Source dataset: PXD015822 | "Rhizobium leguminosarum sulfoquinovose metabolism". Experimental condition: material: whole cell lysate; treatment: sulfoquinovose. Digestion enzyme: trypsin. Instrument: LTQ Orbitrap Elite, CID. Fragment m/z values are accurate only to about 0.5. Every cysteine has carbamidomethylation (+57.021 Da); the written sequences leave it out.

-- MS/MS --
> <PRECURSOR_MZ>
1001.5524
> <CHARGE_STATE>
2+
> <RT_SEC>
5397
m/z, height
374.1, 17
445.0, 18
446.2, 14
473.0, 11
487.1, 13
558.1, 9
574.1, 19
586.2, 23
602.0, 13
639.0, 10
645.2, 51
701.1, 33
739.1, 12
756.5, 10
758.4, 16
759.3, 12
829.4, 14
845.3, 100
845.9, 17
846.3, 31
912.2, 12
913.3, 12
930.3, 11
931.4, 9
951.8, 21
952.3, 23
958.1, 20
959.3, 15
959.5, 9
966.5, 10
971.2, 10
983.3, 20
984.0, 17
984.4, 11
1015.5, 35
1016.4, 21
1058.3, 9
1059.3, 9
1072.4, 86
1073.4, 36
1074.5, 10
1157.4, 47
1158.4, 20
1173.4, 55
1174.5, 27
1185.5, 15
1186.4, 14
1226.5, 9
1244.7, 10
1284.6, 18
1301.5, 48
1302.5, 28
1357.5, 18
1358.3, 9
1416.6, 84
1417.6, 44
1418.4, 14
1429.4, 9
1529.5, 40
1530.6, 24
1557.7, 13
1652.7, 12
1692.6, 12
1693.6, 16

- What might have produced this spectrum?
  VPLYIDQTGGISIAQLSAR
Chance of being right: 99%

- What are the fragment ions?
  {"a4": 445.0, "b4": 473.0, "a5": 558.1, "y5": 574.1, "b5": 586.2, "y6": 645.2, "b6": 701.1, "y7": 758.4, "b7": 829.4, "y8": 845.3, "b8-H2O": 912.2, "b8": 930.3, "y18 2+": 951.8, "y10": 1015.5, "y10 isotope": 1016.4, "y11": 1072.4, "y11 isotope": 1073.4, "b11": 1157.4, "b11 isotope": 1158.4, "y12": 1173.4, "y12 isotope": 1174.5, "b12-H2O": 1226.5, "y13-NH3": 1284.6, "y13": 1301.5, "y13 isotope": 1302.5, "b13": 1357.5, "b13 isotope": 1358.3, "y14": 1416.6, "y14 isotope": 1417.6, "y15": 1529.5, "y15 isotope": 1530.6, "b16-NH3": 1652.7, "y16": 1692.6, "y16 isotope": 1693.6}